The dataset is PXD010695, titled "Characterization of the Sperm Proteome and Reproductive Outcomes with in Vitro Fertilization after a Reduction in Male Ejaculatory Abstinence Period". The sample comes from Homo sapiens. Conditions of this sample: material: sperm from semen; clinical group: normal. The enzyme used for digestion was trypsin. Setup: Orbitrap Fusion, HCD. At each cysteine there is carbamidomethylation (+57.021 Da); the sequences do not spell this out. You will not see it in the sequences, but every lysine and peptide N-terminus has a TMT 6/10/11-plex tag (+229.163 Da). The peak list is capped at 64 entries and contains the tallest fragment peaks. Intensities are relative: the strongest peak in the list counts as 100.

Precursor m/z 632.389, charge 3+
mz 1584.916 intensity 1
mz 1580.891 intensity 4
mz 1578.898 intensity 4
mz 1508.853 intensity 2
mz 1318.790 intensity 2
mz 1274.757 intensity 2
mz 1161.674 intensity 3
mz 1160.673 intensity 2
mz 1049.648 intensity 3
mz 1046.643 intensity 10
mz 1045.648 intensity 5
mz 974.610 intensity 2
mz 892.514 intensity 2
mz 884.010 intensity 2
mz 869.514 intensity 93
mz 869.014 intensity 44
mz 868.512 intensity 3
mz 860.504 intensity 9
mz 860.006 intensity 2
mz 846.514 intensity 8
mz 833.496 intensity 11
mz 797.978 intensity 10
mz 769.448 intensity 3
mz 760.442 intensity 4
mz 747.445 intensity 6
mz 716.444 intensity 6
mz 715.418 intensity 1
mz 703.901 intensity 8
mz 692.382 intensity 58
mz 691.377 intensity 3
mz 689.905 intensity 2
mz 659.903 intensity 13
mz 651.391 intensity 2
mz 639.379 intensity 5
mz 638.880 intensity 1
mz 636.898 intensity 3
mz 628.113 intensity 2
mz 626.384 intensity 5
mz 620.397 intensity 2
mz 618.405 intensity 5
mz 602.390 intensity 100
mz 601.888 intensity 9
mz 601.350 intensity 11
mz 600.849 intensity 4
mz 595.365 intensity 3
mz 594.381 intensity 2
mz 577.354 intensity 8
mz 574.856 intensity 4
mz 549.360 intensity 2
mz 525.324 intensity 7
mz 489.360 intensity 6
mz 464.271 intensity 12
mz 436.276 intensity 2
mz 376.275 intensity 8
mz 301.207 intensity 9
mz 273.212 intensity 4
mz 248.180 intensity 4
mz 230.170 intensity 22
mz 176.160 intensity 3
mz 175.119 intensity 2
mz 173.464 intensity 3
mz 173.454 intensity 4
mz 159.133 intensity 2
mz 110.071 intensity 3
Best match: AYIN[+0.9840]KVEELK - firm, 99%
Modifications: deamidation on N4
Calculated mass: 1894.1384 Da
Bond coverage: 9 of 9
Species: Homo sapiens
Precursor neutral mass: 1894.145 Da
Identified fragments: 230.170 cleaved tag, 273.212 a1, 301.207 b1, 376.275 y1, 436.276 a2, 464.271 b2, 489.360 y2, 525.324 b5²⁺, 549.360 a3, 574.856 b6²⁺, 577.354 b3, 602.390 y6²⁺, 618.405 y3, 626.384 prec-H2O³⁺, 639.379 b7²⁺, 651.391 y7-NH3²⁺, 659.903 y7²⁺, 692.382 b4, 703.901 b8²⁺, 715.418 internal-KVEE, 716.444 y8²⁺, 747.445 y4, 760.442 b9²⁺, 797.978 y9²⁺, 846.514 y5, 1049.648 b5, 1318.790 y7